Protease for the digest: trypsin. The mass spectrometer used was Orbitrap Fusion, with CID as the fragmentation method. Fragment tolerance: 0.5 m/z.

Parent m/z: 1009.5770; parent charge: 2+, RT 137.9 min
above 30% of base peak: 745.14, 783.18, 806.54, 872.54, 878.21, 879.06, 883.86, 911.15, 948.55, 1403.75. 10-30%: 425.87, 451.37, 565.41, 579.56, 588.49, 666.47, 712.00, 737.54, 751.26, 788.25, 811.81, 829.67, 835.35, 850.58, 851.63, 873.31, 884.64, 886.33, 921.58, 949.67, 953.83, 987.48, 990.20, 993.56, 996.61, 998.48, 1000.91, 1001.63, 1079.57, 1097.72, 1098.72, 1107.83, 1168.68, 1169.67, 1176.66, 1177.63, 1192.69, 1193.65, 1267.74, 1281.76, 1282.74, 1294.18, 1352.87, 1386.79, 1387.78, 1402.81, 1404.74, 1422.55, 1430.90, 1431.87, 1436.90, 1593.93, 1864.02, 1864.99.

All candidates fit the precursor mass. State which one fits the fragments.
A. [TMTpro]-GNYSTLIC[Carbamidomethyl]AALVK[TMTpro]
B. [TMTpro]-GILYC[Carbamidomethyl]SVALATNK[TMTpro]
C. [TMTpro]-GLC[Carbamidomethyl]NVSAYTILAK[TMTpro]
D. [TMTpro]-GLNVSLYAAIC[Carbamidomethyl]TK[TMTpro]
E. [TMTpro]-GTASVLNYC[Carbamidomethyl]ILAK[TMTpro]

Candidate B, [TMTpro]-GILYC[Carbamidomethyl]SVALATNK[TMTpro].

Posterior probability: 99%
Peak labels: 1000.91 precursor-H2O(2+), 737.54 y4, 1168.68 b8, 850.58 y5, 921.58 y6, 1169.67 b8 13C, 588.49 b3, 666.47 y3, 1281.76 b9, 1282.74 b9 13C, 1430.90 y10, 1097.72 b7, 1352.87 b10, 998.48 b6, 1107.83 y8, 1431.87 y10 13C, 1098.72 b7 13C, 1267.74 y9, 451.37 y1, 565.41 y2, 851.63 y5 13C, 1079.57 b7-H2O